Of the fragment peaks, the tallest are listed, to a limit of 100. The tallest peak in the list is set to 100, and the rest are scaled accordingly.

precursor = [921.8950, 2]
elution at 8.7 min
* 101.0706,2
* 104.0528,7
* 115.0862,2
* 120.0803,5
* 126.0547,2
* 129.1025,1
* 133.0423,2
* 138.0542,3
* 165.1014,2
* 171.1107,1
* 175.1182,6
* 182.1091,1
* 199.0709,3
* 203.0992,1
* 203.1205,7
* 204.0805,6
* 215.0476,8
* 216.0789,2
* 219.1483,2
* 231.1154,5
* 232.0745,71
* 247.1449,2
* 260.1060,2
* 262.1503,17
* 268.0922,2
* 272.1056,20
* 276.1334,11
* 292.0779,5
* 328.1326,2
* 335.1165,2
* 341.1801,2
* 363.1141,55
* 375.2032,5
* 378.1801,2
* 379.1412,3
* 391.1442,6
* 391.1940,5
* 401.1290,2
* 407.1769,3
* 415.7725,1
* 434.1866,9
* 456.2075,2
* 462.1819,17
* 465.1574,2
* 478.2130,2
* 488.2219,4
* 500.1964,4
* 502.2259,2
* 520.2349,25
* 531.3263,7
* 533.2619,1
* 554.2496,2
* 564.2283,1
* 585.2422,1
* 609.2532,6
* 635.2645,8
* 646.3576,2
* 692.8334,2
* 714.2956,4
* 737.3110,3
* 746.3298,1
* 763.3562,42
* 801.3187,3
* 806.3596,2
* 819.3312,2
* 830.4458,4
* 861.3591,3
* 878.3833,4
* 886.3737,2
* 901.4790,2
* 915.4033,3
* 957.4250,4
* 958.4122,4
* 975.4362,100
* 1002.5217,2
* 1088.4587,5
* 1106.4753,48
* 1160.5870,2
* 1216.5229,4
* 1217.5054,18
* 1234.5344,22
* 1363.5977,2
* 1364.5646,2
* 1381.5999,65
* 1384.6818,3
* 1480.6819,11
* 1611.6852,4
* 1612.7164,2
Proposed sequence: AC[Carbamidomethyl]MVFQMPDKDEESR 99%
PTMs: carbamidomethylation on C2 | Cleavages seen: 14 of 14 | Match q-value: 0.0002 | Precursor neutral mass: 1841.775 Da
Annotation: Q immonium 101.0706, M immonium 104.0528, F immonium 120.0803, C(cam) immonium 133.0423, y1 175.1182, int(MV-CO) 203.1205, a2 204.0805, int(VF-CO) 219.1483, int(MV) 231.1154, b2 232.0745, int(VF) 247.1449, int(QM) 260.1060, y2 262.1503, int(FQ) 276.1334, int(C[Carbamidomethyl]M) 292.0779, a3 335.1165, int(PDK) 341.1801, b3 363.1141, int(VFQ) 375.2032, int(C[Carbamidomethyl]MV) 391.1442, y3 391.1940, int(FQM) 407.1769, a4 434.1866, int(PDKD) 456.2075, b4 462.1819, y8++ 488.2219, y4-H2O 502.2259, y4 520.2349, b5 609.2532, y5 635.2645, int(PDKDEE) 714.2956, b6 737.3110, y6-NH3 746.3298, y6 763.3562, y13++ 806.3596, y7-NH3 861.3591, y7 878.3833, y14++ 886.3737, y8-H2O 957.4250, y8-NH3 958.4122, y8 975.4362, y9-H2O 1088.4587, y9 1106.4753, y10-H2O 1216.5229, y10-NH3 1217.5054, y10 1234.5344, y11-H2O 1363.5977, y11-NH3 1364.5646, y11 1381.5999, y12 1480.6819

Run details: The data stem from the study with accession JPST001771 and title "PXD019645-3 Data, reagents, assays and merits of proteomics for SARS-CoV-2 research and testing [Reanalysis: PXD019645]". The digest was prepared with trypsin. For these measurements the instrument was Orbitrap Fusion Lumos.